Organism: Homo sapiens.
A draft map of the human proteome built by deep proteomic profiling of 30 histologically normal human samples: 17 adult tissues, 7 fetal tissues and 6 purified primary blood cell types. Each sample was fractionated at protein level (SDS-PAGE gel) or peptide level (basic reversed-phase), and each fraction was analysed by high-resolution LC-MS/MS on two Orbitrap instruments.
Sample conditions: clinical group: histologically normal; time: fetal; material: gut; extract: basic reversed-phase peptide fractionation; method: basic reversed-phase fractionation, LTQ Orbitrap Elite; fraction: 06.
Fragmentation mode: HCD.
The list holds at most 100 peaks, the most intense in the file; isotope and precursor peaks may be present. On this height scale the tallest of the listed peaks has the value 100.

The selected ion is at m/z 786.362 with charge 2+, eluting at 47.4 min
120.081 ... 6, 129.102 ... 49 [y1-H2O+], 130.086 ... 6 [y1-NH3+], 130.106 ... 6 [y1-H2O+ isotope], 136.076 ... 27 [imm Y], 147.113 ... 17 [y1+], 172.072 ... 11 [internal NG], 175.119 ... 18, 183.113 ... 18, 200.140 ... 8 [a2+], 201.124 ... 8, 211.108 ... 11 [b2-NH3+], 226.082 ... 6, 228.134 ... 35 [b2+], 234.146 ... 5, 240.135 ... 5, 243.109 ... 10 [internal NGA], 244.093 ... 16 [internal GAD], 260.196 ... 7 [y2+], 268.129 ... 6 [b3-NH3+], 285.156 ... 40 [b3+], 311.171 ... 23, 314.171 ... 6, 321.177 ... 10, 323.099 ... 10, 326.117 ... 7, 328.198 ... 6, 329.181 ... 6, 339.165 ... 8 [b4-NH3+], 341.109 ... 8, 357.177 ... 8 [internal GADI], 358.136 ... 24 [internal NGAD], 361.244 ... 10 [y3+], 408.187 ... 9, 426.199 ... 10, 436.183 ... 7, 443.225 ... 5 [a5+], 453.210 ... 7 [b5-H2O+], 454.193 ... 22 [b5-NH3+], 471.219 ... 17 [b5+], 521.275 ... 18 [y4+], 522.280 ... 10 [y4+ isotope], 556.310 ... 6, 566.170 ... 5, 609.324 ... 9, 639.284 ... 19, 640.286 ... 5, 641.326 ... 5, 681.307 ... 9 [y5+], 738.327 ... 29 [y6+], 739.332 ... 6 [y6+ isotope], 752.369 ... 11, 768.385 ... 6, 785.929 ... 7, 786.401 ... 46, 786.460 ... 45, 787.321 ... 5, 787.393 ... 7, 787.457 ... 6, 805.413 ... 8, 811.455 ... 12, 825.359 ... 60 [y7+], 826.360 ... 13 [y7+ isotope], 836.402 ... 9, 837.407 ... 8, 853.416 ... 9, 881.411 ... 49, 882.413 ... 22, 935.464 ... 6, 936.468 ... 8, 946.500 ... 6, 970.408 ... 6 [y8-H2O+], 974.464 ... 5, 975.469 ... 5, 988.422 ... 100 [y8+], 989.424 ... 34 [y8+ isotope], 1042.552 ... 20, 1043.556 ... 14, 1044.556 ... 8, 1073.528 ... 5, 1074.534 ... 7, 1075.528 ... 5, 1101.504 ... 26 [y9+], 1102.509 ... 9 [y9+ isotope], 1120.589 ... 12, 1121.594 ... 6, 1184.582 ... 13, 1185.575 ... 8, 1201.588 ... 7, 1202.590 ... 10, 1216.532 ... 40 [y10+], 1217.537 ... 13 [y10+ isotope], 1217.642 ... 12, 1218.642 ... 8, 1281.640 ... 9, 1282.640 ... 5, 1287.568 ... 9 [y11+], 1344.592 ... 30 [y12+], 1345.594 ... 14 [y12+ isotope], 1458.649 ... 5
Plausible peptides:
1. LNGADIYSGC[Carbamidomethyl]C[Carbamidomethyl]TLK - 0.99
Mods: carbamidomethylation on C10 and carbamidomethylation on C11; Calculated mass: 1570.7120 Da; Share of listed intensity explained: 54%; Cleavages seen: 12 of 13; Protein's organism: Homo sapiens; Measured neutral mass: 1570.709 Da